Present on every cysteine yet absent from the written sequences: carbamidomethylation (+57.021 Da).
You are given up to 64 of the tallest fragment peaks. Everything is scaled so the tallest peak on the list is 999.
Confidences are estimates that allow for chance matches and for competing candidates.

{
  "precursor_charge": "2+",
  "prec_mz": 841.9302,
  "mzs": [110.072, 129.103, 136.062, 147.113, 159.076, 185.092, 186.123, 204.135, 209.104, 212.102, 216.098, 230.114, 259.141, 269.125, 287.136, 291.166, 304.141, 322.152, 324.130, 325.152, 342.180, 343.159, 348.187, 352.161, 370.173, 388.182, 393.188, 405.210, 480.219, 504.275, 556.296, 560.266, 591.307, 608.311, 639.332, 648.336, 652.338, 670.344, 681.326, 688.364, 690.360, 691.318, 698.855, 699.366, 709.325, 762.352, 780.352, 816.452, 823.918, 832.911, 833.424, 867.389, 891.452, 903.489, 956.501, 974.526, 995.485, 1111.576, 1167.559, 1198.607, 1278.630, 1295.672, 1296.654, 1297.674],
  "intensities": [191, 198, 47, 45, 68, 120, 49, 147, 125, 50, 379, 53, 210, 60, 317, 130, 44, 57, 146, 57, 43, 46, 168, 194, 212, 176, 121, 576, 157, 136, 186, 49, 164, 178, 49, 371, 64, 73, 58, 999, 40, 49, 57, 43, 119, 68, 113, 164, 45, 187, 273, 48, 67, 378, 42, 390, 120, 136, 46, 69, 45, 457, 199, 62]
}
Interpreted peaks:
mz,ion
147.113,y1 +K
204.135,y2 +G
291.166,y3 +S
348.187,y4 +G
405.210,y5 +G
504.275,y6 +V
591.307,y7 +S
688.364,y8 +P
816.452,y9 +K
903.489,y10 +S
974.526,y11 +A
1111.576,y12 +H
556.296,y12(2+)
1198.607,y13 +S
1295.672,y14 +P
648.336,y14(2+)
698.855,y15(2+) +T
159.076,b2 +TG
216.098,b3 +G
287.136,b4 +A
388.182,b5 +T
709.325,b8 +PSH
780.352,b9 +A
867.389,b10 +S
995.485,b11 +K
1278.630,b14 +PSV
129.103,y1-18
186.123,y2-18
670.344,y8-18
956.501,y11-18
639.332,y14-18(2+)
690.360,y15-17(2+)
269.125,b4-18
370.173,b5-18
691.318,b8-18
762.352,b9-18
259.141,a4
681.326,a8
832.911,parent-18(2+)
833.424,parent-17(2+)
185.092,internal PS
209.104,internal HA
212.102,internal GAT-18
230.114,internal GAT
304.141,internal PSH-18
322.152,internal PSH
393.188,internal PSHA
480.219,internal PSHAS
608.311,internal PSHASK
110.072,Imm-H
Top candidate: TGGATPSHASKPSVGGSGK
Match confidence: 99%
PTMs: none
Monoisotopic mass: 1681.8384 Da
Explained intensity: 89%
Backbone bonds with an ion: 17 of 18
Organism: Neurospora crassa
Precursor neutral mass: 1681.846 Da
Stretches of unproven order: T1-G2

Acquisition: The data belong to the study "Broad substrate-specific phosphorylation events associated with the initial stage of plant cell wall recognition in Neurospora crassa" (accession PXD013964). Organism of origin: Neurospora crassa. Sample details: strain: FGSC 2489; genotype: wild type; medium: Vogel's salts, pre-grown on 2% sucrose; treatment: D-galacturonic acid + L-rhamnose; dose: 1 mM each; time: 2 minute. Proteins were cut into peptides with trypsin. The spectra were recorded on Q Exactive.